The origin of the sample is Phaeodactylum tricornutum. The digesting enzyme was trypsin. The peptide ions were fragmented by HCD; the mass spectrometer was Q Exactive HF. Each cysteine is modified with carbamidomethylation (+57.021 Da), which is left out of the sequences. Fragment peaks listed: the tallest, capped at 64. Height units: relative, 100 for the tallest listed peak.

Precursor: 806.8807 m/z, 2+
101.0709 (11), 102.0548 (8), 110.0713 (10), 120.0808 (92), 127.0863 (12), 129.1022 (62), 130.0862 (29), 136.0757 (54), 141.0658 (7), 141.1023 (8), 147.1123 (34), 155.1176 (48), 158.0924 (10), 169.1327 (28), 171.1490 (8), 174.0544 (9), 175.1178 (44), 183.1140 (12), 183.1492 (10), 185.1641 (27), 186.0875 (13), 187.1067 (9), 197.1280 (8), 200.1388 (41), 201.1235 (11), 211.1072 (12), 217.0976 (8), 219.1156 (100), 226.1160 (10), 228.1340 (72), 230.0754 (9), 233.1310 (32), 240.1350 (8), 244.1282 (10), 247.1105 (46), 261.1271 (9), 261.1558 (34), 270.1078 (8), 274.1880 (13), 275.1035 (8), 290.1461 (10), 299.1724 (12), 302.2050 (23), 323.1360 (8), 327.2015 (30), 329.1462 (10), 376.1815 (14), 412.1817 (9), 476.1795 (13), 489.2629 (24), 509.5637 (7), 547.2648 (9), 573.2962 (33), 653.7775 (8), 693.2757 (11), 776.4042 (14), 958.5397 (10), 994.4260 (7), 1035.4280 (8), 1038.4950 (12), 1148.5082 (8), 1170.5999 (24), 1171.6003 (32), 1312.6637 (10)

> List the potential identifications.
M(+15.99)VNDVDFSSLLDNK [99%]

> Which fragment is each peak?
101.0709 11 ?
102.0548 8 ?
110.0713 10 ?
120.0808 92 immonium F
127.0863 12 ?
129.1022 62 y1-H2O
130.0862 29 y1-NH3
136.0757 54 ?
141.0658 7 ?
141.1023 8 ?
147.1123 34 y1
155.1176 48 ?
158.0924 10 ?
169.1327 28 ?
171.1490 8 ?
174.0544 9 ?
175.1178 44 ?
183.1140 12 b2-CH4SO
183.1492 10 ?
185.1641 27 ?
186.0875 13 ?
187.1067 9 ?
197.1280 8 ?
200.1388 41 ?
201.1235 11 ?
211.1072 12 ?
217.0976 8 ?
219.1156 100 a2
226.1160 10 ?
228.1340 72 ?
230.0754 9 ?
233.1310 32 ?
240.1350 8 ?
244.1282 10 y2-NH3
247.1105 46 b2
261.1271 9 ?
261.1558 34 y2
270.1078 8 ?
274.1880 13 ?
275.1035 8 ?
290.1461 10 ?
299.1724 12 ?
302.2050 23 ?
323.1360 8 ?
327.2015 30 ?
329.1462 10 int(VND)
376.1815 14 y3
412.1817 9 b4-CH4SO
476.1795 13 b4
489.2629 24 y4
509.5637 7 ?
547.2648 9 ?
573.2962 33 ?
653.7775 8 ?
693.2757 11 ?
776.4042 14 y7
958.5397 10 ?
994.4260 7 ?
1035.4280 8 ?
1038.4950 12 y9
1148.5082 8 ?
1170.5999 24 ?
1171.6003 32 ?
1312.6637 10 ?

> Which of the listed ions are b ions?
b2 and b4.

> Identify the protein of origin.
Protein-S-isoprenylcysteine O-methyltransferase (PTTT1_LOCUS21258, A0A8J9X3M7), residues 86 to 99.